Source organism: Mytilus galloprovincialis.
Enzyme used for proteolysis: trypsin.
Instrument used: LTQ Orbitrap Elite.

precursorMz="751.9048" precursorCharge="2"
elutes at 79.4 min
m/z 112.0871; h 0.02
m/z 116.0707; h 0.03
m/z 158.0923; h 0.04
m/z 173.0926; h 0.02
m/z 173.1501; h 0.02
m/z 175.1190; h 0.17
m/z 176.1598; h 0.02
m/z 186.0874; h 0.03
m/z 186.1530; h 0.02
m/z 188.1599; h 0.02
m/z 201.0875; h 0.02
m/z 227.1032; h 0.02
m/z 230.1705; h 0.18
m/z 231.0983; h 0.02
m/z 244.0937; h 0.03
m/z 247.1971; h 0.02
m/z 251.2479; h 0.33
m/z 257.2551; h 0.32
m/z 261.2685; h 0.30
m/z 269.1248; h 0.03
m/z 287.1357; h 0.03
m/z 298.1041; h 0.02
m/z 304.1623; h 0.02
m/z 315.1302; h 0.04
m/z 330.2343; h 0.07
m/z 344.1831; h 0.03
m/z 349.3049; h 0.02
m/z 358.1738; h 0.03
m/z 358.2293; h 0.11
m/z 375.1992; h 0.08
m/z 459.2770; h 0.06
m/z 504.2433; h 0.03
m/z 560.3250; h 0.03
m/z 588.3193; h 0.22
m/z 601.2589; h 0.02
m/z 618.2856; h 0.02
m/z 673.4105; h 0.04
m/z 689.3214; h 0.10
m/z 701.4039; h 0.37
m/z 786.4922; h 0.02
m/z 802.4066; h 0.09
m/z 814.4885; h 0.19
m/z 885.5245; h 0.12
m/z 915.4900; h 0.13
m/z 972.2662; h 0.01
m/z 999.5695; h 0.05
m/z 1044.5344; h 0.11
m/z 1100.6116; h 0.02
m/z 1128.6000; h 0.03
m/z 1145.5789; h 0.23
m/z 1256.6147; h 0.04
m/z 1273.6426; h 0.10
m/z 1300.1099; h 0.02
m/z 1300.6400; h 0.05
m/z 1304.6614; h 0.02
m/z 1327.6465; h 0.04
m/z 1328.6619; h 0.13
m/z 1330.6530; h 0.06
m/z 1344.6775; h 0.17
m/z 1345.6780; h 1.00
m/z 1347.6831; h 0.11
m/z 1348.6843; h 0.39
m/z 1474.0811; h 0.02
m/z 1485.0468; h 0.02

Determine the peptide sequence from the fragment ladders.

Neutral precursor mass: 1501.795 Da, from m/z 751.9048 at charge 2+.

y series read C-terminus first; origin at water plus a proton (19.018):
y1 175.1190: +156.1012 = R
y2 304.1623: +129.0433 = E
y3 375.1992: +71.0369 = A
y4 504.2433: +129.0441 = E
y5 618.2856: +114.0423 = N
y6 689.3214: +71.0358 = A
y7 802.4066: +113.0852 = L/I
y8 915.4900: +113.0834 = L/I
y9 1044.5344: +129.0444 = E
y10 1145.5789: +101.0445 = T
Difference between MH+ and the last y ion: 357.22 = Q with the terminal +229.16

b-ion ladder, read starting at the N-terminus, from a single proton (1.007):
b1 358.2293: +357.2220 = Q with the terminal +229.16
b2 459.2770: +101.0477 = T
b3 588.3193: +129.0423 = E
b4 701.4039: +113.0846 = L/I
b5 814.4885: +113.0846 = L/I
b6 885.5245: +71.0360 = A
b7 999.5695: +114.0450 = N

The spectrum matches (+229.16)-QTELIANEAER, whose calculated mass is 1501.794 Da. The ladders do not distinguish L from I.

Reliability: very strong, 99%
Marked peaks: 112.0871 = immonium R-NH3, 158.0923 = y1-NH3+, 175.1190 = y1+, 230.1705 = cleaved tag, 287.1357 = y2-NH3+, 304.1623 = y2+, 315.1302 = int(ANE), 330.2343 = a1+, 344.1831 = int(TEL), 358.1738 = y3-NH3+, 358.2293 = b1+, 375.1992 = y3+, 459.2770 = b2+, 504.2433 = y4+, 560.3250 = a3+, 588.3193 = b3+, 601.2589 = y5-NH3+, 618.2856 = y5+, 673.4105 = a4+, 689.3214 = y6+, 701.4039 = b4+, 786.4922 = a5+, 802.4066 = y7+, 814.4885 = b5+, 885.5245 = b6+, 915.4900 = y8+, 999.5695 = b7+, 1044.5344 = y9+, 1145.5789 = y10+